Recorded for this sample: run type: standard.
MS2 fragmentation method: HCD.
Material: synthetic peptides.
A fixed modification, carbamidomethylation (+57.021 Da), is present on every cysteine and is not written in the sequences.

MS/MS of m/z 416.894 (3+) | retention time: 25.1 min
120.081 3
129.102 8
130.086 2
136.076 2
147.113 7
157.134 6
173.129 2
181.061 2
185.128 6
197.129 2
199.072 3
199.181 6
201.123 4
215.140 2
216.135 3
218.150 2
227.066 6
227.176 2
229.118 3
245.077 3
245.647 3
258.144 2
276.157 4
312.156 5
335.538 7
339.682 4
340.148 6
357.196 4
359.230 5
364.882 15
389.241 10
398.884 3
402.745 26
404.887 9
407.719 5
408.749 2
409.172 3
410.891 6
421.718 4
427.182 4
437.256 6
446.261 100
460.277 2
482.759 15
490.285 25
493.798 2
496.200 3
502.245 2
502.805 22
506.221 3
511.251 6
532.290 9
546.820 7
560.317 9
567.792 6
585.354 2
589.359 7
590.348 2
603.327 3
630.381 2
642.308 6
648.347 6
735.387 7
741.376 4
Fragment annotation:
  147.113 y1 +K
  276.157 y2 +E
  389.241 y3 +L
  490.285 y4 +T
  245.647 y4++
  589.359 y5 +V
  359.230 y6++ +K
  402.745 y7++ +S
  446.261 y8++ +S
  502.805 y9++ +L
  335.538 y9+++
  560.317 y10++ +D
  245.077 b2 +ED
  129.102 y1-H2O
  130.086 y1-NH3
  258.144 y2-H2O
  437.256 y8-H2O++
  493.798 y9-H2O++
  227.066 b2-H2O
  340.148 b3-H2O
  427.182 b4-H2O
  642.308 b6-H2O
  741.376 b7-H2O
  421.718 b8-H2O++
  410.891 parent-H2O+++
  173.129 int. LS-CO
  197.129 int. TL-H2O
  201.123 int. LS
  215.140 int. TL
  216.135 int. SK
  229.118 int. DL
Match: EDLSSKVTLEK
Match confidence: 0.99
Elemental formula: C53H93N13O21
Explained intensity: 66%
Bonds covered: 10 of 10
Order not shown by the fragments: none